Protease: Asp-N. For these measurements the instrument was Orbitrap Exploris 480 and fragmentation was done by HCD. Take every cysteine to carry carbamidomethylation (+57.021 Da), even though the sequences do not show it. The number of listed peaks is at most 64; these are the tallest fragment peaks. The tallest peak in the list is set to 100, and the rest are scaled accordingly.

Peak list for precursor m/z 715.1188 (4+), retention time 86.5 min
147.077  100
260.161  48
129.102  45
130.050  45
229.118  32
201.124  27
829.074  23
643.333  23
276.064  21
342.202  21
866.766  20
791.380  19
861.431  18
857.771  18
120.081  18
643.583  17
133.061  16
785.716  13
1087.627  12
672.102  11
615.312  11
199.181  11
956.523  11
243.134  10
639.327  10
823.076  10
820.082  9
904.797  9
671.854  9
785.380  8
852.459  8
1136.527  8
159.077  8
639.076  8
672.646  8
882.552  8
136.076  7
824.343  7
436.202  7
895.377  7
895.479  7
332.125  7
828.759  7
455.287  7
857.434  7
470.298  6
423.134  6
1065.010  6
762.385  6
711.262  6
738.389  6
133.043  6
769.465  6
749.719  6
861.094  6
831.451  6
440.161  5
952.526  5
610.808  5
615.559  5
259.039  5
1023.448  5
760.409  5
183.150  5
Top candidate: DCFCKIAAGIKNNSNGHQLKDLILQ - 0.99
Mods: only the fixed ones | Precursor mass error: +3.0 ppm | Cleavages seen: 13 of 24 | Observed mass: 2856.446 Da | Cleavage: one end was not made by the enzyme
What each peak is:
147.077  100 y1+
260.161  48 y2+
129.102  45 unknown
130.050  45 y1-NH3+
229.118  32 internal DL
201.124  27 internal DL-CO
829.074  23 b22+++
643.333  23 unknown
276.064  21 b2+
342.202  21 internal DLI
866.766  20 b23+++
791.380  19 b21+++
861.431  18 unknown
857.771  18 unknown
120.081  18 imm F
643.583  17 unknown
133.061  16 unknown
785.716  13 unknown
1087.627  12 unknown
672.102  11 unknown
615.312  11 unknown
199.181  11 unknown
956.523  11 unknown
243.134  10 y2-NH3+
639.327  10 unknown
823.076  10 unknown
820.082  9 unknown
904.797  9 unknown
671.854  9 unknown
785.380  8 unknown
852.459  8 y15-H2O++
1136.527  8 b10+
159.077  8 unknown
639.076  8 unknown
672.646  8 b18+++
882.552  8 unknown
136.076  7 unknown
824.343  7 b6+
436.202  7 internal FCK
895.377  7 b7+
895.479  7 unknown
332.125  7 unknown
828.759  7 unknown
455.287  7 internal DLIL
857.434  7 unknown
470.298  6 internal LKDL
423.134  6 b3+
1065.010  6 b19++
762.385  6 unknown
711.262  6 b5+
738.389  6 unknown
133.043  6 imm C(cam)
769.465  6 unknown
749.719  6 unknown
861.094  6 unknown
831.451  6 unknown
440.161  5 unknown
952.526  5 unknown
610.808  5 unknown
615.559  5 unknown
259.039  5 unknown
1023.448  5 b9+
760.409  5 unknown
183.150  5 unknown